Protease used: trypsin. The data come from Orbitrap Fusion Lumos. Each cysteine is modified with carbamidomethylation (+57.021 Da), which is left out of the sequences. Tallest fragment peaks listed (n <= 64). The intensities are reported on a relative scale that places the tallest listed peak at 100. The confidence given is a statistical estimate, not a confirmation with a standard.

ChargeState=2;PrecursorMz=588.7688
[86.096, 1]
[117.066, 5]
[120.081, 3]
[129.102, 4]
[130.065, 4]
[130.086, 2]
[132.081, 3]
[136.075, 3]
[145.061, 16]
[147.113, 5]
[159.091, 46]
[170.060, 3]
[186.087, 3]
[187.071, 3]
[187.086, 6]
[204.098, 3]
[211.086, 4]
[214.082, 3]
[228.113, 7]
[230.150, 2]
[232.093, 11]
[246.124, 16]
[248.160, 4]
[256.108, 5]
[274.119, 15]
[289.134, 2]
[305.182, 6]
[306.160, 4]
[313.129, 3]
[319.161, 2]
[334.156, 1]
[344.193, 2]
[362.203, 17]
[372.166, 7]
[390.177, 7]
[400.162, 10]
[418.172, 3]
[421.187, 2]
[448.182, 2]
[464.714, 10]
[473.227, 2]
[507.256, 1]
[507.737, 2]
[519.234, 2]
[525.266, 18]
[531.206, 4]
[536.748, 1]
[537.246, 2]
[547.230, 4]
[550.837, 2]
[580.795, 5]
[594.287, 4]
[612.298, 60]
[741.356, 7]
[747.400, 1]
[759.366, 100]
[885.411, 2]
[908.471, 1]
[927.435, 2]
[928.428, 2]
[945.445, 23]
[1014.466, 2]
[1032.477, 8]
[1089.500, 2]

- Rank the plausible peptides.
  SGSWFSYGGTK
Certainty: 0.99

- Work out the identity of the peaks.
  117.066 = a(2), 120.081 = imm F, 129.102 = y(1)-H2O, 130.086 = y(1)-NH3, 136.075 = imm Y, 145.061 = b(2), 147.113 = y(1), 159.091 = imm W, 204.098 = a(3), 214.082 = b(3)-H2O, 230.150 = y(2)-H2O, 232.093 = b(3), 246.124 = internal SW-CO, 248.160 = y(2), 256.108 = internal SW-H2O, 274.119 = internal SW, 305.182 = y(3), 306.160 = internal WF-CO, 334.156 = internal WF, 344.193 = y(4)-H2O, 362.203 = y(4), 390.177 = a(4), 400.162 = b(4)-H2O, 418.172 = b(4), 421.187 = internal SWF, 464.714 = y(8)-NH3++, 473.227 = y(8)++, 507.256 = y(5)-H2O, 507.737 = y(9)-H2O++, 525.266 = y(5), 547.230 = b(5)-H2O, 594.287 = y(6)-H2O, 612.298 = y(6), 741.356 = y(7)-H2O, 759.366 = y(7), 927.435 = y(8)-H2O, 928.428 = y(8)-NH3, 945.445 = y(8), 1014.466 = y(9)-H2O, 1032.477 = y(9), 1089.500 = y(10)

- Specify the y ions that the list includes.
  y1, y2, y3, y4, y5, y6, y7, y8, y9 and y10.

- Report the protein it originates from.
  Protein RecA (recA, A0A1P8JJU7), residues 294 to 304.

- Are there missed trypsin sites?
  No missed sites.

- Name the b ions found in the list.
  b2, b3 and b4.